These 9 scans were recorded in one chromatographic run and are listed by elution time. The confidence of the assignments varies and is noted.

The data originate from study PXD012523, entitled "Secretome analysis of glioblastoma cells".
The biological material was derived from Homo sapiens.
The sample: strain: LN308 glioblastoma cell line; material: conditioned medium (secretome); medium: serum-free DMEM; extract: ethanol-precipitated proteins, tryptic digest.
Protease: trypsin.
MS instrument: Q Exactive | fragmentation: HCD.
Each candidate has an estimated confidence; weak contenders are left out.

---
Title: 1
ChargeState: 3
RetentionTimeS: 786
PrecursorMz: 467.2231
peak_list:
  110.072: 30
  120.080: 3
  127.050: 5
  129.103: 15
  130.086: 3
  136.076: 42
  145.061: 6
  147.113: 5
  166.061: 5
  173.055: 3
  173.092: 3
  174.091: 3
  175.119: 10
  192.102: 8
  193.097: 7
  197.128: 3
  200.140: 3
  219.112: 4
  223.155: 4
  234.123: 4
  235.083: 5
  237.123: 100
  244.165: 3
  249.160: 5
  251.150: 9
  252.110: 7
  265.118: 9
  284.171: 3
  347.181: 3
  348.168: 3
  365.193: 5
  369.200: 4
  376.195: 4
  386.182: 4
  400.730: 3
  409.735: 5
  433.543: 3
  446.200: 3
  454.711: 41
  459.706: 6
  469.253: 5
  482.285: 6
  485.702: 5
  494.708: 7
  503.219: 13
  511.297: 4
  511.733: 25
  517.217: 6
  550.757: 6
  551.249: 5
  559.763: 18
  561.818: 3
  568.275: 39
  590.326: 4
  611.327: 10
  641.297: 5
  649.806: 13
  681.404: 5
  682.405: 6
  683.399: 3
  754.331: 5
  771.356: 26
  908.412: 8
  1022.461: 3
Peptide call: TYLNHC[+57.0215]ELH[+57.0215]R
Assignment confidence: 90%
Bond coverage: 9 of 9; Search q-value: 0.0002; Measured neutral mass: 1398.647 Da
Explained peaks: 175.119 y1 | 369.200 y2 | 482.285 y3 | 611.327 y4 | 771.356 y5 | 386.182 y5^2 | 908.412 y6 | 454.711 y6^2 | 1022.461 y7 | 511.733 y7^2 | 568.275 y8^2 | 649.806 y9^2 | 433.543 y9^3 | 265.118 b2 | 754.331 y5-NH3 | 446.200 y6-NH3^2 | 503.219 y7-NH3^2 | 559.763 y8-NH3^2 | 641.297 y9-NH3^2 | 237.123 a2 | 252.110 int(NH) | 365.193 int(LNH) | 110.072 imm H | 136.076 imm Y

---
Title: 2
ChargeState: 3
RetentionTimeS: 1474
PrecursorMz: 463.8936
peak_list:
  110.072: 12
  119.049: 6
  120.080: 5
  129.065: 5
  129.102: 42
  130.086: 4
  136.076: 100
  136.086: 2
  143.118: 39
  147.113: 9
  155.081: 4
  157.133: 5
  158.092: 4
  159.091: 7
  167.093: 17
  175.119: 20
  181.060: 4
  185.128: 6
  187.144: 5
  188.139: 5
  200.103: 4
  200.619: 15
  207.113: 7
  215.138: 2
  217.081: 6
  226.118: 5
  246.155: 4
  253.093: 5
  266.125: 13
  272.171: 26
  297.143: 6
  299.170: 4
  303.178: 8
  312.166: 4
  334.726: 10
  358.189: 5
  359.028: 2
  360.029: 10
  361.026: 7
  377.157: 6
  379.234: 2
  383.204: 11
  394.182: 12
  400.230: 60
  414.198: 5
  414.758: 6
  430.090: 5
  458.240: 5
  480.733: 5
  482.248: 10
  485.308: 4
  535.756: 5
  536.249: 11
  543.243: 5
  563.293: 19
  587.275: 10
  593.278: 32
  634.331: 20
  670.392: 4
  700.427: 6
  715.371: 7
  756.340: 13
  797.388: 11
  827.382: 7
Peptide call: H[+57.0215]AQAQYAYPGAR
Assignment confidence: 45%
Alternatives: [+57.0215]-HAQAQYAYPGAR, probability 25%
The peaks do not settle the modification site.
Measured neutral mass: 1388.659 Da
Explained peaks, taking the likeliest candidate: 175.119 y1 | 246.155 y2 | 303.178 y3 | 400.230 y4 | 200.619 y4^2 | 563.293 y5 | 634.331 y6 | 797.388 y7 | 266.125 b2 | 394.182 b3 | 593.278 b5 | 297.143 b5^2 | 756.340 b6 | 827.382 b7 | 414.198 b7^2 | 158.092 y1-NH3 | 383.204 y4-NH3 | 377.157 b3-NH3 | 167.093 a1 | 129.065 int(GA) | 155.081 int(PG) | 200.103 int(AQ) | 226.118 int(PGA) | 110.072 imm H | 136.076 imm Y

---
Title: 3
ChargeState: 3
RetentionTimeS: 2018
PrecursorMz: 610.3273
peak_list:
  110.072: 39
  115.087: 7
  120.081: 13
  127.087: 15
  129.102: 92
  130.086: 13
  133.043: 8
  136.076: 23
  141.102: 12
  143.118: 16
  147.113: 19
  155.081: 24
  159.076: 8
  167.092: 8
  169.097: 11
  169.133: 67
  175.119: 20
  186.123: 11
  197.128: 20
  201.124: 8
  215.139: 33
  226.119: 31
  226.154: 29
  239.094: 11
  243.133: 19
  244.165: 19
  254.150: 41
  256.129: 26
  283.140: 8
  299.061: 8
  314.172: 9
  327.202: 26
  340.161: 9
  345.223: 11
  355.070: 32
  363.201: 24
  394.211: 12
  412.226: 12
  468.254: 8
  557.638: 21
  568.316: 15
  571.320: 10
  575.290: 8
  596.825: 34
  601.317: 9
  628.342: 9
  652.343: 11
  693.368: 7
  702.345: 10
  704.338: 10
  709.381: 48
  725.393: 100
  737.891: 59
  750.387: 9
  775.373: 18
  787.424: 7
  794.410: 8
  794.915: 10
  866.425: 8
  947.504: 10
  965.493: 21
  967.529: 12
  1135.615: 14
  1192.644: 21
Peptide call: TGPVGPQGPAGK[+57.0215]PGPEGLR
Assignment confidence: 75%
Measured neutral mass: 1827.960 Da
Explained peaks: 175.119 y1 | 345.223 y3 | 571.320 y5 | 628.342 y6 | 725.393 y7 | 363.201 y7^2 | 967.529 y9 | 1135.615 y11 | 568.316 y11^2 | 1192.644 y12 | 596.825 y12^2 | 709.381 y14^2 | 737.891 y15^2 | 787.424 y16^2 | 557.638 y17^3 | 159.076 b2 | 256.129 b3 | 601.317 b13^2 | 652.343 y13-NH3^2 | 394.211 b5-H2O | 226.119 int(GPA) | 254.150 int(GPV) | 283.140 int(GPQ) | 340.161 int(GPQG)

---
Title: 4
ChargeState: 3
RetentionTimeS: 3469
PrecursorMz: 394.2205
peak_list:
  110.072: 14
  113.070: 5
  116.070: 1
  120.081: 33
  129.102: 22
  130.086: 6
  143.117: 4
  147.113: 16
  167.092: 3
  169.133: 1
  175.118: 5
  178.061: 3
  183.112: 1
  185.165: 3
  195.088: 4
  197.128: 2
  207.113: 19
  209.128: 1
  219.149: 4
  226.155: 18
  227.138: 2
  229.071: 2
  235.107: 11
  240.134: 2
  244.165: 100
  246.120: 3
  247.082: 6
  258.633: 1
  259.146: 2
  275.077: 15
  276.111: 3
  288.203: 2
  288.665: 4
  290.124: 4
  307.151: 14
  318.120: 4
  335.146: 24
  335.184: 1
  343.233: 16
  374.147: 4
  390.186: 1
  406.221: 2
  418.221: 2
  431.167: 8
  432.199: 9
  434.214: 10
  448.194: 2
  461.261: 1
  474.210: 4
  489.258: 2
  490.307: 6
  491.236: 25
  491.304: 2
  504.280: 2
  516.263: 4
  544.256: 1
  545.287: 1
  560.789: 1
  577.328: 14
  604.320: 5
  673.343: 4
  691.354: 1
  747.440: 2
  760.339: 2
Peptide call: [+26.0157]-NGHVGISFVPK
Assignment confidence: 90%
Bond coverage: 8 of 10; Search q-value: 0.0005; Measured neutral mass: 1179.640 Da
Explained peaks: 147.113 y1 | 244.165 y2 | 343.233 y3 | 747.440 y7 | 335.146 b3 | 434.214 b4 | 491.236 b5 | 246.120 b5^2 | 604.320 b6 | 691.354 b7 | 129.102 y1-H2O | 130.086 y1-NH3 | 226.155 y2-H2O | 227.138 y2-NH3 | 318.120 b3-NH3 | 474.210 b5-NH3 | 673.343 b7-H2O | 113.070 a1 | 307.151 a3 | 406.221 a4 | 167.092 int(GH-CO) | 169.133 int(VP-CO) | 195.088 int(GH) | 197.128 int(VP) | 207.113 int(SF-CO) | 235.107 int(SF) | 110.072 imm H | 120.081 imm F

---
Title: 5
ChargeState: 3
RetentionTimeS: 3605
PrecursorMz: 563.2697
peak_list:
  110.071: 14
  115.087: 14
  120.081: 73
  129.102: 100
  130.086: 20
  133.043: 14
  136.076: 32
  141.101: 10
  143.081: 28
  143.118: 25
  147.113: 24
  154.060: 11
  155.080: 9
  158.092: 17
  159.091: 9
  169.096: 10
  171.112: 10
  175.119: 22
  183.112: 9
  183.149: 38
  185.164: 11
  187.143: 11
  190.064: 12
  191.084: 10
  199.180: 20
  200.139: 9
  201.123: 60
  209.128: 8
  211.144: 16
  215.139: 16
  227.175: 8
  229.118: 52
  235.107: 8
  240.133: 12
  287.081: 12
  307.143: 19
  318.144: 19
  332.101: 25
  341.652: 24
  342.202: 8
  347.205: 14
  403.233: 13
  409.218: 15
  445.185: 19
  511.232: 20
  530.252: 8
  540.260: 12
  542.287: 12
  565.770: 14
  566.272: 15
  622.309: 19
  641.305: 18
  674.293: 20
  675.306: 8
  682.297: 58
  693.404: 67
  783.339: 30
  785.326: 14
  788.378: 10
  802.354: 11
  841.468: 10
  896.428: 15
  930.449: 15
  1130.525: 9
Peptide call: [+57.0215]-C[+57.0215]NLLAEKQYGFC[+57.0215]K
Assignment confidence: 75%
Measured neutral mass: 1686.787 Da
Explained peaks: 147.113 y1 | 307.143 y2 | 511.232 y4 | 674.293 y5 | 802.354 y6 | 930.449 y7 | 530.252 y8^2 | 1130.525 y9 | 565.770 y9^2 | 622.309 y10^2 | 332.101 b2 | 445.185 b3 | 129.102 y1-H2O | 130.086 y1-NH3 | 785.326 y6-NH3 | 540.260 b4-H2O | 190.064 a1 | 120.081 imm F | 133.043 imm C(cam) | 136.076 imm Y | 566.272 y9^2 iso1

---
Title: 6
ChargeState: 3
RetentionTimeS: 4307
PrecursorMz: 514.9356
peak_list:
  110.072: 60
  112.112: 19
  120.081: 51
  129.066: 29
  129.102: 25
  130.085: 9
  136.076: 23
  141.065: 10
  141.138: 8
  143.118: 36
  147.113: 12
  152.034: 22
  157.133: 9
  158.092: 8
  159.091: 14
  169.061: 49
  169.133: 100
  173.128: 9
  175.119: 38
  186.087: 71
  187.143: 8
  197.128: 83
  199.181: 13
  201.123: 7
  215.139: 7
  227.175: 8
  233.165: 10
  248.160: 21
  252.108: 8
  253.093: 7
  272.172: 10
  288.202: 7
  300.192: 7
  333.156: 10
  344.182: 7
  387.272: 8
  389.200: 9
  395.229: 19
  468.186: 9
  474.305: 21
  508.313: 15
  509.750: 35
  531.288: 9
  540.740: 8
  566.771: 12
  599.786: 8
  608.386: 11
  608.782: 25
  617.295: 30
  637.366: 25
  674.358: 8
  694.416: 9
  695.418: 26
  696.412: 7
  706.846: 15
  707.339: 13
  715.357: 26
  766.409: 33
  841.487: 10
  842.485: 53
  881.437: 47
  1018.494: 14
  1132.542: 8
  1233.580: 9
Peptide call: [+26.0157]-IGITNHDEYSLVR
Assignment confidence: 50%
Measured neutral mass: 1541.785 Da
Explained peaks: 175.119 y1 | 387.272 y3 | 474.305 y4 | 637.366 y5 | 766.409 y6 | 881.437 y7 | 1018.494 y8 | 509.750 y8^2 | 1132.542 y9 | 566.771 y9^2 | 1233.580 y10 | 617.295 y10^2 | 197.128 b2 | 389.200 b7^2 | 158.092 y1-NH3 | 608.782 y10-NH3^2 | 112.112 a1 | 169.133 a2 | 173.128 int(SL-CO) | 187.143 int(IT-CO) | 201.123 int(SL) | 215.139 int(IT) | 252.108 int(NH) | 253.093 int(HD) | 300.192 int(SLV) | 468.186 int(TNHD) | 110.072 imm H | 136.076 imm Y

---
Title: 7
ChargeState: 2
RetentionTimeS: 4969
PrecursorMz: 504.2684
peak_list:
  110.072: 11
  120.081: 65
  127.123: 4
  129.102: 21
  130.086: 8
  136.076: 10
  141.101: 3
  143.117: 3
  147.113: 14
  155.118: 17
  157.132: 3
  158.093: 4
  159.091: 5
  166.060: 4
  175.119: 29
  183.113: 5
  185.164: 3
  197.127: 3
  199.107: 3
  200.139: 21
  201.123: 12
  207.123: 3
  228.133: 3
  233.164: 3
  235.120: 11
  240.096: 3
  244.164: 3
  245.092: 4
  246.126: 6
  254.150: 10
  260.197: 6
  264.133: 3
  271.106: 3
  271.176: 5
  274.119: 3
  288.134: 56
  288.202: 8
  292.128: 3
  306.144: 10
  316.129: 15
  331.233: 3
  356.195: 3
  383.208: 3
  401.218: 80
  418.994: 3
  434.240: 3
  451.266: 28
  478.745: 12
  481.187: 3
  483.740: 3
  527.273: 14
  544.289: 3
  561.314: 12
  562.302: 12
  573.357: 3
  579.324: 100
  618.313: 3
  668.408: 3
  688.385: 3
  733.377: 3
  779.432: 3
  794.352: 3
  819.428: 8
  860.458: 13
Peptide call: FN[-17.0265]ALQYLR
Assignment confidence: 70%
Measured neutral mass: 1006.522 Da
Explained peaks: 175.119 y1 | 288.202 y2 | 451.266 y3 | 579.324 y4 | 860.458 y7 | 245.092 b2 | 316.129 b3 | 158.093 y1-NH3 | 271.176 y2-NH3 | 434.240 y3-NH3 | 561.314 y4-H2O | 562.302 y4-NH3 | 288.134 a3 | 264.133 int(QY-CO) | 292.128 int(QY) | 120.081 imm F | 136.076 imm Y

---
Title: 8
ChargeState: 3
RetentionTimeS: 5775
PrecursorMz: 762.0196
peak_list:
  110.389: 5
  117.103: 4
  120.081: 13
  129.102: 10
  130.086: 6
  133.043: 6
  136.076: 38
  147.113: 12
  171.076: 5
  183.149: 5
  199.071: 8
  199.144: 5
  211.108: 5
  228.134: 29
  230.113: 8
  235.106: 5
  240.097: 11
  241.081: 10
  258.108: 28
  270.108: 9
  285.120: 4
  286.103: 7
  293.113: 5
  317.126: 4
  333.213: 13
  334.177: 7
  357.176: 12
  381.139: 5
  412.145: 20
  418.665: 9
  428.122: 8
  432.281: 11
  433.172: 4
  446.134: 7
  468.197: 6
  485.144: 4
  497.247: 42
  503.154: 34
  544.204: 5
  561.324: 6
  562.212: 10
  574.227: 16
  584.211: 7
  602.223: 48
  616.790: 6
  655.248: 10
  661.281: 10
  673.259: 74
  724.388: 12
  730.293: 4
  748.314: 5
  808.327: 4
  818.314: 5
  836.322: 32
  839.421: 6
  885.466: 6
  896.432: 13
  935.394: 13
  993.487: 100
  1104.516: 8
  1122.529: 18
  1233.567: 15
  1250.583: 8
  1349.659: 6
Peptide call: [+26.0157]-DGSC[+57.0215]GVAYVVQEPGDYEVSVK
Assignment confidence: 80%
Measured neutral mass: 2283.037 Da
Explained peaks: 147.113 y1 | 333.213 y3 | 432.281 y4 | 561.324 y5 | 724.388 y6 | 896.432 y8 | 993.487 y9 | 497.247 y9^2 | 1122.529 y10 | 1250.583 y11 | 1349.659 y12 | 199.071 b2 | 286.103 b3 | 446.134 b4 | 503.154 b5 | 602.223 b6 | 673.259 b7 | 836.322 b8 | 935.394 b9 | 129.102 y1-H2O | 130.086 y1-NH3 | 1104.516 y10-H2O | 1233.567 y11-NH3 | 616.790 y11-H2O^2 | 428.122 b4-H2O | 485.144 b5-H2O | 584.211 b6-H2O | 655.248 b7-H2O | 818.314 b8-H2O | 171.076 a2 | 258.108 a3 | 574.227 a6 | 808.327 a8 | 199.144 int(VV) | 228.134 int(VQ) | 235.106 int(AY) | 270.108 int(PGD) | 293.113 int(YE) | 317.126 int(C[+57.0215]GV) | 334.177 int(VAY) | 357.176 int(VQE) | 433.172 int(PGDY) | 562.212 int(PGDYE) | 661.281 int(PGDYEV) | 133.043 imm C(cam) | 136.076 imm Y

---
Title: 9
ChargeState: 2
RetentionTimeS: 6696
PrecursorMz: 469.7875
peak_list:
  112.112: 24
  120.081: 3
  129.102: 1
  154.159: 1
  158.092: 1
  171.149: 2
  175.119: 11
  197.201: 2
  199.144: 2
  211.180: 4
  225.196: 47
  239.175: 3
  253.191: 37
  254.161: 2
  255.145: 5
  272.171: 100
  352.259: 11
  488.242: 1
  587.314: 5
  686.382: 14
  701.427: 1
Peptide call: [+26.0157]-LLVVTDPR
Assignment confidence: 90%
Bond coverage: 5 of 7; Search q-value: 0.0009; Measured neutral mass: 937.560 Da
Explained peaks: 175.119 y1 | 272.171 y2 | 488.242 y4 | 587.314 y5 | 686.382 y6 | 253.191 b2 | 352.259 b3 | 158.092 y1-NH3 | 254.161 y2-H2O | 255.145 y2-NH3 | 112.112 a1 | 225.196 a2 | 171.149 int(VV-CO) | 199.144 int(VV)